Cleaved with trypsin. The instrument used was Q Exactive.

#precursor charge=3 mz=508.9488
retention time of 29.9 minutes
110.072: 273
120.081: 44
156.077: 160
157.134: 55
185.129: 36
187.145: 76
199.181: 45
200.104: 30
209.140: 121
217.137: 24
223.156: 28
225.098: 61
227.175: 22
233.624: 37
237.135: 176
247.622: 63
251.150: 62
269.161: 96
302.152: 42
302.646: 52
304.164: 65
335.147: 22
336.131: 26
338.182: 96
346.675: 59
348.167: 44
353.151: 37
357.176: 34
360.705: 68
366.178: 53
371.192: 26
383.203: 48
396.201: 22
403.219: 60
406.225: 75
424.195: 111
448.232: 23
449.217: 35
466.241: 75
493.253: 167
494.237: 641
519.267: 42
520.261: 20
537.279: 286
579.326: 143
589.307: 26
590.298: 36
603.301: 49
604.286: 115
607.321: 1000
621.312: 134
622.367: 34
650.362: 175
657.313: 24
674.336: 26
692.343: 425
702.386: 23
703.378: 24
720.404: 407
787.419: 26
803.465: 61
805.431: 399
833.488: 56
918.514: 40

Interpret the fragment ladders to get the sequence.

Neutral mass 1523.825 Da (precursor m/z 508.9488, 3+).

From a start of water plus a proton (19.018), the y ions read from the C-terminal end:
y1 156.077: +137.059 = H
y2 269.161: +113.084 = L/I
y3 406.225: +137.064 = H
y4 493.253: +87.028 = S
y5 621.312: +128.059 = Q
y6 692.343: +71.031 = A
y7 805.431: +113.088 = L/I
y8 918.514: +113.083 = L/I
Difference between MH+ and the last y ion: 606.32 = unidentified residues

b series, read from the N-terminus, beginning at a proton (1.007):
b2 237.135: +236.128 = tentatively H + V, order unknown
b3 366.178: +129.043 = E
b4 494.237: +128.059 = Q
b5 607.321: +113.084 = L/I
b6 720.404: +113.083 = L/I
b7 833.488: +113.084 = L/I

Together the steps give (236.128 Da)EQLLLAQSHLH, with each open stretch written as its mass. Read L as L or I.

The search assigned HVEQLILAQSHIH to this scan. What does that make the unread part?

Gap 236.128 -> HV (236.127)
Peptide mass: 1523.821 Da (calculated).

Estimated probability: 0.99
Identified fragments: 110.072 -> immonium H, 156.077 -> y1, 157.134 -> int. LA-CO, 185.129 -> int. LA, 199.181 -> int. LI-CO, 200.104 -> int. AQ, 209.140 -> a2, 225.098 -> int. SH, 227.175 -> int. LI, 237.135 -> b2, 247.622 -> b4 2+, 251.150 -> y2-H2O, 269.161 -> y2, 302.152 -> y5-H2O 2+, 302.646 -> y5-NH3 2+, 304.164 -> b5 2+, 335.147 -> int. QSH-H2O, 338.182 -> a3, 346.675 -> y6 2+, 348.167 -> b3-H2O, 353.151 -> int. QSH, 357.176 -> int. VEQ, 360.705 -> b6 2+, 366.178 -> b3, 371.192 -> int. EQL, 403.219 -> y7 2+, 406.225 -> y3, 424.195 -> int. AQSH, 466.241 -> a4, 493.253 -> y4, 494.237 -> b4, 579.326 -> a5, 589.307 -> b5-H2O, 590.298 -> b5-NH3, 603.301 -> y5-H2O, 604.286 -> y5-NH3, 607.321 -> b5, 621.312 -> y5, 674.336 -> y6-H2O, 692.343 -> y6, 703.378 -> b6-NH3, 720.404 -> b6, 787.419 -> y7-H2O, 805.431 -> y7, 833.488 -> b7, 918.514 -> y8